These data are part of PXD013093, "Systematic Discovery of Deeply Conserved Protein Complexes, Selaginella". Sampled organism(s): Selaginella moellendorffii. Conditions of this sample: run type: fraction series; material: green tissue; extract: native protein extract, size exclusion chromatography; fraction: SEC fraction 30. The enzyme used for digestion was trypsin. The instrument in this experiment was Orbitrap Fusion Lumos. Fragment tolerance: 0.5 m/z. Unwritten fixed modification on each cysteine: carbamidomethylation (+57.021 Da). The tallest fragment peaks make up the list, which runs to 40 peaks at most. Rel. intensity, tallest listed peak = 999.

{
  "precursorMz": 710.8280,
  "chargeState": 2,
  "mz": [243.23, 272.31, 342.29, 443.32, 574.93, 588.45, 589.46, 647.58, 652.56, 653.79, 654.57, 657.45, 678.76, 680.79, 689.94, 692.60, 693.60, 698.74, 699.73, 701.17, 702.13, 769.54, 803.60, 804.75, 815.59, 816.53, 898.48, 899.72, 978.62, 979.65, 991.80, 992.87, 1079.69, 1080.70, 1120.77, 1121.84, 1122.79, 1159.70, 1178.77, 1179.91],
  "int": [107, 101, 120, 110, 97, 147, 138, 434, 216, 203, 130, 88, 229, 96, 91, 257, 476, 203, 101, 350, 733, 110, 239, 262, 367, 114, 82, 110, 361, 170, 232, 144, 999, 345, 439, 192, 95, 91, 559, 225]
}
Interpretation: NQVTYYFQDSR, firm, 99%
Explained intensity: 50% | Cleavages seen: 6 of 10 | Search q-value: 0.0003 | Measured neutral mass: 1419.641 Da | Residues the ladder does not order: N1-Q2, F7-D9, S10-R11
Peak annotations: 243.23 b2+ | 342.29 b3+ | 443.32 b4+ | 588.45 b5-H2O+ | 652.56 y5+ | 702.13 precursor-H2O++ | 769.54 b6+ | 815.59 y6+ | 816.53 y6+ 13C | 978.62 y7+ | 979.65 y7+ 13C | 1079.69 y8+ | 1080.70 y8+ 13C | 1159.70 b9+ | 1178.77 y9+ | 1179.91 y9+ 13C